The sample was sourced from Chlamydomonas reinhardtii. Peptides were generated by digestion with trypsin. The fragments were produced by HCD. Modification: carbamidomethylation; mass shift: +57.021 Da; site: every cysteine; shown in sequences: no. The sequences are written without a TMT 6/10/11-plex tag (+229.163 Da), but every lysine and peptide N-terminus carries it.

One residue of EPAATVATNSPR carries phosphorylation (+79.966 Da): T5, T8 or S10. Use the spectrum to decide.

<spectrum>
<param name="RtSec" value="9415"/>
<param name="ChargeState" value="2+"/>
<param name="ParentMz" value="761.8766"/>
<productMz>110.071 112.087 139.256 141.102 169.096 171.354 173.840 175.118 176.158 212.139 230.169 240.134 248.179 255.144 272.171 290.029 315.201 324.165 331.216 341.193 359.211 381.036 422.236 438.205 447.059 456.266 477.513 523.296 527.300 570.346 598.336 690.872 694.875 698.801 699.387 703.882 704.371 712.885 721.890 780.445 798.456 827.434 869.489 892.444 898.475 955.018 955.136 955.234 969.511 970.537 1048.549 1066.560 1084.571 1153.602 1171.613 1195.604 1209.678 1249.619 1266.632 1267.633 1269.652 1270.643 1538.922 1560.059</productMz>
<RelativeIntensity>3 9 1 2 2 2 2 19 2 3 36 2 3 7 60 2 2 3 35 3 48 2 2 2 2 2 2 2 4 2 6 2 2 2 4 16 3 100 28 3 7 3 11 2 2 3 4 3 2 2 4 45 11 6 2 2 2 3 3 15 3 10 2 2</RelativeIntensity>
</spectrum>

The ion evidence from b8 at 970.537 and b9 at 1084.571 matches a modified S10 and not a modification on T8. Fits S10, not T5: b6 at 798.456, b7 at 869.489 and b9 at 1084.571. The site is S10, that is, EPAATVATNS[Phospho]PR.

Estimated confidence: 0.99
Matched peaks:
175.118  y1
272.171  y2
359.211  b1
456.266  b2
527.300  b3
598.336  b4
699.387  b5
798.456  b6
869.489  b7
970.537  b8
1084.571  b9
255.144  y2-NH3
341.193  y3-H3PO4
827.434  y8-H3PO4
898.475  y9-H3PO4
969.511  y10-H3PO4
780.445  b6-H2O
1066.560  b9-H2O
1153.602  b10-H3PO4
331.216  a1
570.346  a4
712.885  p-H3PO4++
141.102  int. PA-CO
169.096  int. PA
240.134  int. PAA
112.087  immonium R-NH3
230.169  cleaved tag